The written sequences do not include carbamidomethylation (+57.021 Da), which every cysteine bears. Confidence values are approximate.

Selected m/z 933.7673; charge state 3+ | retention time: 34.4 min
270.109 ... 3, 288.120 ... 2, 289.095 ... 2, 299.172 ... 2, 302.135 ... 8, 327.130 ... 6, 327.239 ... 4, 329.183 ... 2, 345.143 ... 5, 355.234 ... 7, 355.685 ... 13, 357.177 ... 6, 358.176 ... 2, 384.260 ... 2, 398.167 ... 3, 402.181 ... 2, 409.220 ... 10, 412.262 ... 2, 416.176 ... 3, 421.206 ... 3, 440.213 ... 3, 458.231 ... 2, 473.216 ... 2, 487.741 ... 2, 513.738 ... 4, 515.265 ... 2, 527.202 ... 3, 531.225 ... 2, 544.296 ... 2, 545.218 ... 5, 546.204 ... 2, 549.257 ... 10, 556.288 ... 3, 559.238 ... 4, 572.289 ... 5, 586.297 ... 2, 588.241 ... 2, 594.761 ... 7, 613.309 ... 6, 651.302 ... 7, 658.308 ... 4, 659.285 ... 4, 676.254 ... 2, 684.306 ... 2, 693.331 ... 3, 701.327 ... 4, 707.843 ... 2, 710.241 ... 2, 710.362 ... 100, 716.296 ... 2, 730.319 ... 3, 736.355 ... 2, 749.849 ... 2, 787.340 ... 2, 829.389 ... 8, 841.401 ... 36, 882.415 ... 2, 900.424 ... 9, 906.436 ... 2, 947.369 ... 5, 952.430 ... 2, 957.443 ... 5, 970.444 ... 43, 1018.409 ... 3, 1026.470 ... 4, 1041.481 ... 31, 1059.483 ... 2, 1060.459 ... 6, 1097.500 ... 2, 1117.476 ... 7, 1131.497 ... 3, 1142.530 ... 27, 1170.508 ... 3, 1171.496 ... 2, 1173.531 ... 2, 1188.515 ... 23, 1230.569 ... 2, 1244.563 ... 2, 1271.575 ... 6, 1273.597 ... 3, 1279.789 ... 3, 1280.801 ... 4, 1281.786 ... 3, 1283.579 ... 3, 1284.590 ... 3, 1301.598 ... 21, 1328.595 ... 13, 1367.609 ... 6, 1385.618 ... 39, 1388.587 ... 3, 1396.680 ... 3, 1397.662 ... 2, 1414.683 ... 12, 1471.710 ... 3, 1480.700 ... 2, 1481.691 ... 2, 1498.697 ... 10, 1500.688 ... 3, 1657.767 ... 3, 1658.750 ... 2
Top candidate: GIALGCEQAGCALLGGETAEMPGFYAR
Reliability: very high, 99%
Modified residues: only the fixed ones
Calculated mass: 2798.2826 Da
Matched intensity: 77%
Bond coverage: 20 of 26
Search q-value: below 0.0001
Protein match: Phosphoribosylformylglycinamidine cyclo-ligase (purM, Q1D8V5)
Location: 122-148
Taxon: Myxococcus xanthus
Order not shown by the fragments: G1-L4, G5-C6, Y25-R27
Fragment matches:
GET-H2O internal 270.109
GET internal 288.120
AGC internal 289.095
ETA internal 302.135
a4 327.239
GGET internal 345.143
b4 355.234
y6 2+ 355.685
LGGE internal 357.177
ALGC internal 402.181
y3 409.220
y7 2+ 421.206
y4 556.288
b6 572.289
y5 613.309
y13-H2O 2+ 684.306
y6-NH3 693.331
b7 701.327
y6 710.362
y14 2+ 749.849
b8 829.389
y7 841.401
b9-H2O 882.415
b9 900.424
y8-H2O 952.430
b10 957.443
y8 970.444
y9 1041.481
b11 1117.476
y10 1142.530
b12-H2O 1170.508
b12-NH3 1171.496
b12 1188.515
y11 1271.575
a13 1273.597
b13-H2O 1283.579
b13-H2O isotope 1284.590
b13 1301.598
y12 1328.595
y13-H2O 1367.609
y13 1385.618
b14-H2O 1396.680
b14-NH3 1397.662
b14 1414.683
b15 1471.710
y14-H2O 1480.700
y14-H2O isotope 1481.691
y14 1498.697
b17 1657.767

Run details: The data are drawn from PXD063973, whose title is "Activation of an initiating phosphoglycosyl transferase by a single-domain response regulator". Material from Myxococcus xanthus DK 1622 was analysed. The sample: strain: DK1622 background; material: cells. The peptides come from proteins digested with trypsin. Data were collected with HCD fragmentation on Orbitrap Exploris 480.